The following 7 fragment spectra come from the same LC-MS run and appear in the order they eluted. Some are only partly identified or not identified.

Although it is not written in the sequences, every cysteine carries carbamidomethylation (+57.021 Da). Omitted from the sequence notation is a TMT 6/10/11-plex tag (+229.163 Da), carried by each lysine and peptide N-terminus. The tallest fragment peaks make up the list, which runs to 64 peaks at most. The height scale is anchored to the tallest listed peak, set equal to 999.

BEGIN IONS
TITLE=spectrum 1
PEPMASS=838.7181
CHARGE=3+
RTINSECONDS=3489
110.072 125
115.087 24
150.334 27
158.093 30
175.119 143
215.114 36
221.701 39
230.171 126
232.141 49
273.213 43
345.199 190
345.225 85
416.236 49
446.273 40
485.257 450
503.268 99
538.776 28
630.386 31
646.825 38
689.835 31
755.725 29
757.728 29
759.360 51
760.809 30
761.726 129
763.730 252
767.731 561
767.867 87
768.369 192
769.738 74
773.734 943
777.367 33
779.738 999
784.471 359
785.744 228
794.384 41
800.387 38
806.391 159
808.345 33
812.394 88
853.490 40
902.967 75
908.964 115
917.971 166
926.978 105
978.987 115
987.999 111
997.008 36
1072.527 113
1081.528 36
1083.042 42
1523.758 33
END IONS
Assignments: 110.072 -> Imm-H; 158.093 -> y1-NH3; 175.119 -> y1; 215.114 -> y2-NH3; 230.171 -> whole tag; 232.141 -> y2; 345.199 -> b1; 345.225 -> y3; 416.236 -> b2; 446.273 -> y4; 485.257 -> b3-H3PO4; 538.776 -> b9-H3PO4^2+; 689.835 -> b12-H3PO4^2+; 784.471 -> y8; 853.490 -> y9-H3PO4; 1523.758 -> y16-H3PO4
Likeliest peptide: DAS[+79.9663]PGRGSHSQSSS[+79.9663]PGALTLGR (70%); alternatively DASPGRGS[+79.9663]HSQSSS[+79.9663]PGALTLGR (20%)

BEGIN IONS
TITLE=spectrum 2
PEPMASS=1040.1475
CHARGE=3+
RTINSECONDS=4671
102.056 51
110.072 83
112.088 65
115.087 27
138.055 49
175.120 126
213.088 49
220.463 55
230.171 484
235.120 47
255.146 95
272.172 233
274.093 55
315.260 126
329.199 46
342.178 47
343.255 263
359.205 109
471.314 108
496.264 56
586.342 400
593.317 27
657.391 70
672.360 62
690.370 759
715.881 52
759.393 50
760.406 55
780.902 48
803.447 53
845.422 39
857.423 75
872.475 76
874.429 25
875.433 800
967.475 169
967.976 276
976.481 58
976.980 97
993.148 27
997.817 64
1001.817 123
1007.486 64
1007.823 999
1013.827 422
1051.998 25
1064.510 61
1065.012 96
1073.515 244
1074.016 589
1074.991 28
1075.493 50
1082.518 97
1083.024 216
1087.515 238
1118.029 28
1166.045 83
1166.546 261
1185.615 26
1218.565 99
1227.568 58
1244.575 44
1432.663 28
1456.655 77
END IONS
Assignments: 102.056 -> Imm-E; 110.072 -> Imm-H; 112.088 -> Imm-R-NH3; 175.120 -> y1; 213.088 -> int(DP); 230.171 -> whole tag; 235.120 -> int(PH); 255.146 -> y2-NH3; 272.172 -> y2; 315.260 -> a1; 342.178 -> y3-NH3; 343.255 -> b1; 359.205 -> y3; 471.314 -> b2; 496.264 -> y4; 586.342 -> b3; 593.317 -> y5; 672.360 -> y6-H2O; 690.370 -> y6; 715.881 -> y13-H3PO4^2+; 759.393 -> y7-H3PO4; 760.406 -> b5; 857.423 -> b6-H2O; 872.475 -> y8-H3PO4; 875.433 -> b6; 967.475 -> y18-H3PO4^2+; 967.976 -> y18-H3PO4^2+ iso1; 1007.486 -> precursor-H3PO4^3+; 1073.515 -> y20-H3PO4^2+; 1074.016 -> y20-H3PO4^2+ iso1; 1074.991 -> b18^2+; 1075.493 -> b18^2+ iso1; 1087.515 -> b8; 1166.045 -> b20-H3PO4^2+; 1227.568 -> b10-H2O
Likeliest peptide: LQDSSDPDTGSEEEVSSRLS[+79.9663]PPHSPR (99%)

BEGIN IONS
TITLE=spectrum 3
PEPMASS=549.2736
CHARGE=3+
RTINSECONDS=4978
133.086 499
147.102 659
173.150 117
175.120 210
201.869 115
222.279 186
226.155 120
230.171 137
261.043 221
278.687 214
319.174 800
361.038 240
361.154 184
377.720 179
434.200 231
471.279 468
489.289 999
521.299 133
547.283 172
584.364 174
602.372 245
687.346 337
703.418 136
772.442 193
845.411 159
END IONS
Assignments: 175.120 -> y1; 230.171 -> whole tag; 319.174 -> y3; 434.200 -> y4; 471.279 -> b3-H2O; 489.289 -> b3; 547.283 -> y5; 584.364 -> b4-H2O; 602.372 -> b4; 687.346 -> y7-H3PO4; 703.418 -> b5; 772.442 -> b6-H2O; 845.411 -> y9-H3PO4
Likeliest peptide: TASLTSAAS[+79.9663]IDGSR (95%)

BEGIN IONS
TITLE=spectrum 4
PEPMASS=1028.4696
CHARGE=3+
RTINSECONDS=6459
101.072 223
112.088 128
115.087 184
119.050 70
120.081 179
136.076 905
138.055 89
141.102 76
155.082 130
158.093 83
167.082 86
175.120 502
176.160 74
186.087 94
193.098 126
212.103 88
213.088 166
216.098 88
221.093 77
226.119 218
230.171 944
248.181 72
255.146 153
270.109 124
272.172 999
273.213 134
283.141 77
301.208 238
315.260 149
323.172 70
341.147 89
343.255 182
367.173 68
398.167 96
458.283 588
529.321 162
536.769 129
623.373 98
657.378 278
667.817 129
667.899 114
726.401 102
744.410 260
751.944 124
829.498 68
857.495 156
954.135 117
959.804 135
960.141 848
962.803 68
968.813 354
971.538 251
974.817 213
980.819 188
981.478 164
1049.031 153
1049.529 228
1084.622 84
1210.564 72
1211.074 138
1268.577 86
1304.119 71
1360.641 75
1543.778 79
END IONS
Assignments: 101.072 -> Imm-Q; 112.088 -> Imm-R-NH3; 120.081 -> Imm-F; 136.076 -> Imm-Y; 158.093 -> y1-NH3; 175.120 -> y1; 186.087 -> int(GQ); 216.098 -> int(QS); 230.171 -> whole tag; 255.146 -> y2-NH3; 272.172 -> y2; 315.260 -> a1; 343.255 -> b1; 458.283 -> b2; 529.321 -> b3; 657.378 -> b4; 726.401 -> b5-H2O; 744.410 -> b5; 829.498 -> a6; 857.495 -> b6; 971.538 -> b7; 1084.622 -> b8; 1543.778 -> b12
Likeliest peptide: LDAQSLNLSQEDFDRYM[+15.9949]SGQTS[+79.9663]PR (70%); alternatively LDAQSLNLSQEDFDRYM[+15.9949]S[+79.9663]GQTSPR (15%); alternatively LDAQSLNLSQEDFDRY[+79.9663]M[+15.9949]SGQTSPR (5%)

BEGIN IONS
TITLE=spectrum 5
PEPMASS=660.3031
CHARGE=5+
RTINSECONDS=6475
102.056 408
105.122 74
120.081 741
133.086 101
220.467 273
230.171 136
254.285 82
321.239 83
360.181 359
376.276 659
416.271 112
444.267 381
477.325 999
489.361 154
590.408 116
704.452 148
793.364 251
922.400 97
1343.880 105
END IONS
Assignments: 102.056 -> Imm-E; 120.081 -> Imm-F; 230.171 -> whole tag; 376.276 -> y1; 416.271 -> a2; 444.267 -> b2; 477.325 -> y2; 590.408 -> y3; 704.452 -> y4; 793.364 -> b5; 922.400 -> b6
Likeliest peptide: DVM[+15.9949]SDETNNEETES[+79.9663]PSQEFVNITK (55%); alternatively DVM[+15.9949]SDET[+79.9663]NNEETESPSQEFVNITK (15%); alternatively DVM[+15.9949]SDETNNEETESPS[+79.9663]QEFVNITK (10%); alternatively DVM[+15.9949]SDETNNEET[+79.9663]ESPSQEFVNITK (10%)

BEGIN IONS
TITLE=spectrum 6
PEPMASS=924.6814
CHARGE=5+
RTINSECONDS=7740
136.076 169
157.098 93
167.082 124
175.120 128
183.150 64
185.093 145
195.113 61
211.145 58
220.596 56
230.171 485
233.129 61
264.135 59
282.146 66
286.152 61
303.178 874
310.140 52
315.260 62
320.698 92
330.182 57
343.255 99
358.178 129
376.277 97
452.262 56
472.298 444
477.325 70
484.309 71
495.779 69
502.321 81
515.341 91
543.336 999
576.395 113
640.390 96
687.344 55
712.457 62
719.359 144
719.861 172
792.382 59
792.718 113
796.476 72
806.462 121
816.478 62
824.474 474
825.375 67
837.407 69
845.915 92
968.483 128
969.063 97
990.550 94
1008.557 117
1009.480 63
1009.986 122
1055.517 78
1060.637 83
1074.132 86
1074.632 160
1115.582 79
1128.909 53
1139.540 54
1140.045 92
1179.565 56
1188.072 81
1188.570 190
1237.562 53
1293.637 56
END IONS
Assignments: 136.076 -> Imm-Y; 157.098 -> int(PS-CO); 167.082 -> int(PS-H2O); 175.120 -> y1; 183.150 -> int(PL-CO); 185.093 -> int(PS); 195.113 -> int(PP); 211.145 -> int(PL); 230.171 -> whole tag; 264.135 -> int(PPS-H2O); 282.146 -> int(PPS); 286.152 -> y2-NH3; 303.178 -> y2; 315.260 -> a1; 343.255 -> b1; 358.178 -> int(PPY); 472.298 -> b2; 484.309 -> int(GSK-H2O); 502.321 -> int(GSK); 515.341 -> a3; 543.336 -> b3; 640.390 -> b4; 687.344 -> y6; 719.359 -> y13^2+; 719.861 -> y13^2+ iso1; 796.476 -> a6; 806.462 -> b6-H2O; 824.474 -> b6; 845.915 -> y16-H3PO4^2+; 968.483 -> y9; 969.063 -> b16^2+; 990.550 -> b8-H2O; 1008.557 -> b8; 1009.480 -> y19-H3PO4^2+; 1009.986 -> y19-H3PO4^2+ iso1; 1055.517 -> y10; 1074.132 -> b18^2+; 1074.632 -> b18^2+ iso1; 1139.540 -> y21-H3PO4^2+; 1140.045 -> y21-H3PO4^2+ iso1; 1188.072 -> y22-H3PO4^2+; 1188.570 -> y22-H3PO4^2+ iso1
Likeliest peptide: LEAPPSPSLGSGLGSKPLPPYPTEPSS[+79.9663]PERSPPSPATDQR (70%); alternatively LEAPPSPSLGSGLGSKPLPPYPTEPS[+79.9663]SPERSPPSPATDQR (15%)

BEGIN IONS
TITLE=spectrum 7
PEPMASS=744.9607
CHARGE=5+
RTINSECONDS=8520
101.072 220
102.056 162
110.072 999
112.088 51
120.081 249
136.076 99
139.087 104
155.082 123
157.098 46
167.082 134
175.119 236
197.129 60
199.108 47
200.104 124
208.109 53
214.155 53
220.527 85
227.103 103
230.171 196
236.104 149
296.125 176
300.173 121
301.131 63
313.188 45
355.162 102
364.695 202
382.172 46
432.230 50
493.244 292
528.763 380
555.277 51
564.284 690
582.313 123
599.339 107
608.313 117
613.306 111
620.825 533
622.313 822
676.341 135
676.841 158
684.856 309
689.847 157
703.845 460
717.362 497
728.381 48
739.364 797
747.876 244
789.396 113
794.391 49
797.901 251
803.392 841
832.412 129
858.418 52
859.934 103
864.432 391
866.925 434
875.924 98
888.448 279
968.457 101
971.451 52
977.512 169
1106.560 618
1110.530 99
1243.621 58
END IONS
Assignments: 101.072 -> Imm-Q; 102.056 -> Imm-E; 110.072 -> Imm-H; 112.088 -> Imm-R-NH3; 120.081 -> Imm-F; 136.076 -> Imm-Y; 155.082 -> int(GP); 175.119 -> y1; 199.108 -> int(PE-CO); 200.104 -> int(AQ); 227.103 -> int(PE); 230.171 -> whole tag; 300.173 -> y6^2+; 301.131 -> int(HY); 313.188 -> int(AQL); 355.162 -> int(PEQ); 364.695 -> y7^2+; 432.230 -> b2; 493.244 -> y10^2+; 528.763 -> y11^2+; 555.277 -> y12-H2O^2+; 564.284 -> y12^2+; 582.313 -> y6-NH3; 599.339 -> y6; 613.306 -> b9-H2O^2+; 620.825 -> y13^2+; 622.313 -> b9^2+; 676.341 -> y14-NH3^2+; 676.841 -> y14-NH3^2+ iso1; 684.856 -> y14^2+; 703.845 -> b10^2+; 717.362 -> b5; 728.381 -> y7; 739.364 -> b11^2+; 789.396 -> y16-NH3^2+; 794.391 -> b12-H2O^2+; 797.901 -> y16^2+; 803.392 -> b12^2+; 832.412 -> y17-H3PO4^2+; 859.934 -> b13^2+; 864.432 -> b6; 875.924 -> y18-H3PO4^2+; 888.448 -> b14^2+; 968.457 -> y10-NH3; 977.512 -> b7; 1106.560 -> b8; 1110.530 -> y12-NH3; 1243.621 -> b9
Likeliest peptide: DSLGDFIEHYAQLGPSS[+79.9663]PEQLAAGAEEGGGPRR (95%)

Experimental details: Sample organism: Mus musculus. Sample conditions: method: TMT labelled, phosphopeptide enrichment, LC-MS/MS. Proteolytic enzyme: trypsin. Dissociation method: HCD.